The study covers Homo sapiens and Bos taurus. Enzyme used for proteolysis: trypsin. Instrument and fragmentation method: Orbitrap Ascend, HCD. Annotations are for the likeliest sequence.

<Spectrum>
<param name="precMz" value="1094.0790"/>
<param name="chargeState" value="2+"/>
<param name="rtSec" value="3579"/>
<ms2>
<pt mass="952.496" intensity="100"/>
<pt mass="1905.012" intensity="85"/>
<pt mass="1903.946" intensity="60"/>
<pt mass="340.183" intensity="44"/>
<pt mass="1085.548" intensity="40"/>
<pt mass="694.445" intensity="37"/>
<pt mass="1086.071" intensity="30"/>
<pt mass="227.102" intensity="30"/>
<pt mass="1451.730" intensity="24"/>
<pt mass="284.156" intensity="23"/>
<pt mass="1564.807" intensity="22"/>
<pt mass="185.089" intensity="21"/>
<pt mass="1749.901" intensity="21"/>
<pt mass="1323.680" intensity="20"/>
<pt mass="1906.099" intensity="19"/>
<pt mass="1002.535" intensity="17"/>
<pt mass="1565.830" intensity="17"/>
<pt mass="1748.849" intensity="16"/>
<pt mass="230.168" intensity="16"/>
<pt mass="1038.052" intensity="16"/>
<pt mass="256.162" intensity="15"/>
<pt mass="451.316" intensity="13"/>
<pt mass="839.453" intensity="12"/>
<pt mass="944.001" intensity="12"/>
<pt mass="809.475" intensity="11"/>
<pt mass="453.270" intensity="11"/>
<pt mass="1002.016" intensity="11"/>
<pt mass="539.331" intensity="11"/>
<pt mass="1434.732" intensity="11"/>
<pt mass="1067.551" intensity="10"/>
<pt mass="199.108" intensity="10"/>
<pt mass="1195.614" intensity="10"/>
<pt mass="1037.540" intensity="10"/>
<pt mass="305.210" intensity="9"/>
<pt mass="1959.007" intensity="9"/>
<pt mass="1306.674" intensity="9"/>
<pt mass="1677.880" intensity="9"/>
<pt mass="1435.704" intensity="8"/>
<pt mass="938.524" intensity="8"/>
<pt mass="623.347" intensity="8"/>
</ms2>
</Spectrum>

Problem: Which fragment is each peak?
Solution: [(451.316, "y1 +K(tmtpro)"), (694.445, "y3 +RS"), (809.475, "y4 +D"), (938.524, "y5 +E"), (1067.551, "y6 +E"), (1195.614, "y7 +Q"), (1323.680, "y8 +Q"), (1451.730, "y9 +Q"), (1564.807, "y10 +L"), (1677.880, "y11 +L"), (839.453, "y11^2+"), (952.496, "y13^2+ +PE"), (1002.016, "y14^2+ +V"), (1037.540, "y15^2+ +A"), (185.089, "b2 +(ac)-AA"), (284.156, "b3 +V"), (623.347, "b6 +PEL"), (1434.732, "y9-NH3"), (944.001, "y13-NH3^2+"), (256.162, "a3"), (1085.548, "precursor-NH3^2+"), (227.102, "internal-PE"), (340.183, "internal-PEL"), (453.270, "internal-PELL"), (305.210, "whole tag")]

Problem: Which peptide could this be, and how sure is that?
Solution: (ac)-AAVPELLQQQEEDRSK(tmtpro), 99%

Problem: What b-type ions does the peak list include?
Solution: b2, b3 and b6.

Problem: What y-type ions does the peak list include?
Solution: y1, y3, y4, y5, y6, y7, y8, y9, y10, y11, y13, y14 and y15.

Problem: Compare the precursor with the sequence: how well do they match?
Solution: The calculated m/z is 1094.0825, so the error is -3.2 ppm.

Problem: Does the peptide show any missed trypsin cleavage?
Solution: 1; cleavage was missed after R14.